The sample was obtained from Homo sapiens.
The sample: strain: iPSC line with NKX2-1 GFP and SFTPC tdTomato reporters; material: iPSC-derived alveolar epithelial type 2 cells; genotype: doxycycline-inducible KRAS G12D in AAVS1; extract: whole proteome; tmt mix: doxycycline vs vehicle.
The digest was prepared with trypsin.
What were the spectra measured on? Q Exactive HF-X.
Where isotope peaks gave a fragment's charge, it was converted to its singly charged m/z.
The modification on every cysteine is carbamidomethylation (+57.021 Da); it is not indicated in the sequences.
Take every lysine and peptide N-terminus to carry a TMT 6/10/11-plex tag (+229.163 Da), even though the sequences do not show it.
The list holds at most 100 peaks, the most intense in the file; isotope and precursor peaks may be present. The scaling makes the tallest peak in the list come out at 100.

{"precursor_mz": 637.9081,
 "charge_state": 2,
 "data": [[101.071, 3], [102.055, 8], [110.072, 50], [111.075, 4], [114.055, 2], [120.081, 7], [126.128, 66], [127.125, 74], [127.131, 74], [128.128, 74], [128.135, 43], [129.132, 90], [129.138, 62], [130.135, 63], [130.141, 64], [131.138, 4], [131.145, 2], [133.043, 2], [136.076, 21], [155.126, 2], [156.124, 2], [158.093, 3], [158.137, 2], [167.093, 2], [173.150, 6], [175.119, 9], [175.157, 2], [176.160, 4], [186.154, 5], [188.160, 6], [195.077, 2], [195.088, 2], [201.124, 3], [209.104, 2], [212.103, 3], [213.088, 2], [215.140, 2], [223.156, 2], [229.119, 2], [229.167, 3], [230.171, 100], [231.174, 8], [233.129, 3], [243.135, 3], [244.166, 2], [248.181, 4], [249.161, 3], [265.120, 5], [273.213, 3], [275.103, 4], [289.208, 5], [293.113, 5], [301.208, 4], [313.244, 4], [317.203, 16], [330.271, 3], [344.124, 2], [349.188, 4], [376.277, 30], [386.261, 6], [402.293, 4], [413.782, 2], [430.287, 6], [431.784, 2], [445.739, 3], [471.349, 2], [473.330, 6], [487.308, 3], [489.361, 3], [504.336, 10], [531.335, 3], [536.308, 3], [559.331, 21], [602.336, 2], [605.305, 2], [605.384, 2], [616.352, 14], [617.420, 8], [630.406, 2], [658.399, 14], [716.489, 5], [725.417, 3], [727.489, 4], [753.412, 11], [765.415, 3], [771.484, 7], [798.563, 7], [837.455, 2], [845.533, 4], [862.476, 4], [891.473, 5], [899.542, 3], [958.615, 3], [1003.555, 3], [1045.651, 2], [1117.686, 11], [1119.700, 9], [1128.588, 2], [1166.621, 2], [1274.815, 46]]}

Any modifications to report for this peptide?
No, nothing to report.

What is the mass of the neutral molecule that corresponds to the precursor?
1273.802 Da, obtained as 2 × (m/z − 1.00728).

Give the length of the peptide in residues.
It contains 7 residues.

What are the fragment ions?
376.277 [y(1) +K] | 504.336 [y(2) +Q] | 617.420 [y(3) +L] | 716.489 [y(4) +V] | 845.533 [y(5) +E] | 958.615 [y(6) +I] | 317.203 [b(1) +S] | 430.287 [b(2) +I] | 559.331 [b(3) +E] | 658.399 [b(4) +V] | 771.484 [b(5) +L] | 899.542 [b(6) +Q] | 487.308 [y(2)-NH3] | 289.208 [a(1)] | 402.293 [a(2)] | 531.335 [a(3)] | 630.406 [a(4)] | 1274.815 [precursor] | 101.071 [immonium Q] | 102.055 [immonium E] | 230.171 [tag ion] | 126.128 [reporter ion] | 127.125 [reporter ion] | 127.131 [reporter ion] | 128.128 [reporter ion] | 128.135 [reporter ion] | 129.132 [reporter ion] | 129.138 [reporter ion] | 130.135 [reporter ion] | 130.141 [reporter ion] | 131.138 [reporter ion] | 131.145 [reporter ion] | 231.174 [tag ion iso1]

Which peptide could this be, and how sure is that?
SIEVLQK (98%)

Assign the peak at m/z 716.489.
The ion at m/z 716.489 is y(4), corresponding to the last 4 residues (VLQK), charge 1+.

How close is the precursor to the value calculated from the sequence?
The mass error is +0.4 ppm, as the calculated m/z is 637.9078.